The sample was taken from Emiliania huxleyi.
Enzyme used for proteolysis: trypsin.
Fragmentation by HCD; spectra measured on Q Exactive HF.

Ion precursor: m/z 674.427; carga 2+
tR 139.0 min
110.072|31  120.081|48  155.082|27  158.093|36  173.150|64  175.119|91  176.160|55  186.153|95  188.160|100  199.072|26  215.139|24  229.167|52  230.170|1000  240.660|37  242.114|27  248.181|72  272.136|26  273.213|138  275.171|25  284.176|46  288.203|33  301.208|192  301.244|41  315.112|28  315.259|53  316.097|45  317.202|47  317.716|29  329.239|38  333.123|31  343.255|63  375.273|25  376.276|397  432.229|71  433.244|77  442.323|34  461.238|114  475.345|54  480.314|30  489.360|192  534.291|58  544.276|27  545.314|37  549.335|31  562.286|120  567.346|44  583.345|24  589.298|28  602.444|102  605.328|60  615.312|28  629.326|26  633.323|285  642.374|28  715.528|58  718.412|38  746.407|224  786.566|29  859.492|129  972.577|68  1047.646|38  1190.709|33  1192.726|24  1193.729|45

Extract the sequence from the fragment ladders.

The neutral mass of the precursor (m/z 674.427, 2+) is 1346.839 Da.

With water plus a proton (19.018) as the starting point, the y ladder from the C-terminus reads:
y1 376.276: +357.258 = K(+229.16)
y2 489.360: +113.084 = L/I
y3 602.444: +113.084 = L/I
y4 715.528: +113.084 = L/I
y5 786.566: +71.038 = A
y7 1047.646: +261.080 = maybe C(+57.02) + T, or M(+15.99) + N; order not shown
Remaining mass between the last y ion and MH+: 300.20 = A with the terminal +229.16

b series, read from the N-terminus, beginning at a proton (1.007):
b1 301.208: +300.201 = A with the terminal +229.16
b2 461.238: +160.030 = C(+57.02)
b3 562.286: +101.048 = T
b4 633.323: +71.037 = A
b5 746.407: +113.084 = L/I
b6 859.492: +113.085 = L/I
b7 972.577: +113.085 = L/I
What remains between the final b ion and the whole peptide (MH+, less water)? 357.26 = K(+229.16)

The match is the peptide (tmt)-AC(cam)TALLLK(tmt). Its calculated mass is 1346.836 Da. The mass differences alone cannot distinguish L from I.

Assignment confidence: confident
Fragment assignments: 230.170 [whole tag]; 376.276 [y1]; 633.323 [b4]; 746.407 [b5]; 301.208 [b1]; 489.360 [y2]; 273.213 [a1]; 859.492 [b6]; 562.286 [b3]; 461.238 [b2]; 602.444 [y3]; 433.244 [a2]; 972.577 [b7]; 605.328 [a4]; 715.528 [y4]; 534.291 [a3]; 1047.646 [y7]; 718.412 [a5]; 333.123 [internal C(cam)TA]; 786.566 [y5]; 615.312 [b4-H2O]; 315.112 [internal C(cam)TA-H2O]; 544.276 [b3-H2O]